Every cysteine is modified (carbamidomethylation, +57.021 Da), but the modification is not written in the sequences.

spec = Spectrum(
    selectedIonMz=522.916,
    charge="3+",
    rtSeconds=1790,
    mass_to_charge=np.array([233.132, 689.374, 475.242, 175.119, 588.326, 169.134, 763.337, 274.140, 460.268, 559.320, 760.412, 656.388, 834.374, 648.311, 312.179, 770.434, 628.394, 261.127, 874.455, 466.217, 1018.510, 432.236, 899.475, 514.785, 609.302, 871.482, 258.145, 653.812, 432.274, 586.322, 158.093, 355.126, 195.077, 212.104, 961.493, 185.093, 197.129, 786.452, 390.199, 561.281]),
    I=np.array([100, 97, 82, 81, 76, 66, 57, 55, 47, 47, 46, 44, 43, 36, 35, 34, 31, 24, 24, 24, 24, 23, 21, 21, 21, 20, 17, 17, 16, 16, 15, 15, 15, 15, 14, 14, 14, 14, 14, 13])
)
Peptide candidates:
#1 M[+15.9949]LGGSSGSNATLYHR | 99%
Formula: C64H103N21O23S
Calculated monoisotopic mass: 1565.7256 Da
Share of listed intensity explained: 47%
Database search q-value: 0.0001
Protein's organism: Chlamydomonas reinhardtii
Neutral mass: 1565.726 Da
Stretches of unproven order: M1-L2, G3-S6
Peak identities:
y1	175.119
y2	312.179
y3	475.242
y4	588.326
y5	689.374
y6	760.412
y7	874.455
y8	961.493
y9	1018.510
y13++	653.812
b2	261.127
y1-NH3	158.093
b2-CH4SO	197.129
a2	233.132

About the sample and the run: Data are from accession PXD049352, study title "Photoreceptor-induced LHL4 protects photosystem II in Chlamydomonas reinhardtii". Organism of origin: Chlamydomonas reinhardtii. The study examines how the LHC-like protein LHL4, induced by UV-B and blue light photoreceptor signalling in Chlamydomonas reinhardtii, protects photosystem II under light stress. Crosslinking mass spectrometry was applied to LHL4-containing blue native gel bands from thylakoids to map its interaction with monomeric photosystem II core complexes. Cleavage enzyme: trypsin. The measurements were made on Orbitrap Exploris 480.